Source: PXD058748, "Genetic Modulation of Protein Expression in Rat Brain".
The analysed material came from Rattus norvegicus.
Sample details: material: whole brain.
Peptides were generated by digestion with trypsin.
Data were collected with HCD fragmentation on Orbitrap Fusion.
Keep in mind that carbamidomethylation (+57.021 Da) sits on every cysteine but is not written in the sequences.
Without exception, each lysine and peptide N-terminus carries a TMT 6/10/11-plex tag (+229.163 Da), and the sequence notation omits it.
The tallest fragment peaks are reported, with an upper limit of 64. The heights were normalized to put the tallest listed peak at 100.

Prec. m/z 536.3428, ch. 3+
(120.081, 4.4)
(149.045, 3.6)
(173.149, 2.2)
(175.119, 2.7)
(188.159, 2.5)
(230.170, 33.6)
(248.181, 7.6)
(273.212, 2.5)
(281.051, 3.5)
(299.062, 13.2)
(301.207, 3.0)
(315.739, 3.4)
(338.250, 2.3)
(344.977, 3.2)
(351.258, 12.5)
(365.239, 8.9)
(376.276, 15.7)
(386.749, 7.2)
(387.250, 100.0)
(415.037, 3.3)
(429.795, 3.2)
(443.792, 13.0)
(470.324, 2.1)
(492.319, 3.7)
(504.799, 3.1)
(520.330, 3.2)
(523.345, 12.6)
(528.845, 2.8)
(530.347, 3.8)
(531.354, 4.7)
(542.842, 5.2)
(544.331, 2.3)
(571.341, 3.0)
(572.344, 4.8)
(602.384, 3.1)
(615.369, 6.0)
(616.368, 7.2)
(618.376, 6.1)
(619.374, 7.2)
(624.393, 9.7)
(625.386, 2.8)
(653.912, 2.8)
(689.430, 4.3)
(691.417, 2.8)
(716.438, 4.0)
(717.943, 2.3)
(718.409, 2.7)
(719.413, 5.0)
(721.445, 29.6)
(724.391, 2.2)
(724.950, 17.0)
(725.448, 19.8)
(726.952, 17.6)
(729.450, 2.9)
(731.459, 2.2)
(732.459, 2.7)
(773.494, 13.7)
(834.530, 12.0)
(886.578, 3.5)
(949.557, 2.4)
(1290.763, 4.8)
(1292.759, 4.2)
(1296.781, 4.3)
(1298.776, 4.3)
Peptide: AKDLPTFK
Confidence: near certain
Other contenders: none in contention
PTMs: only the fixed ones
Error: +0.2 ppm
Precursor neutral mass: 1606.007 Da
Ion assignments: immonium F (120.081), intact tag (230.170), a1+ (273.212), b1+ (301.207), y1+ (376.276), b3++ (387.250), b4++ (443.792), b5++ (492.319), y2+ (523.345), b6++ (542.842), y3+ (624.393), y7++ (653.912), y4+ (721.445), b3+ (773.494), y5+ (834.530), b4+ (886.578), y6+ (949.557)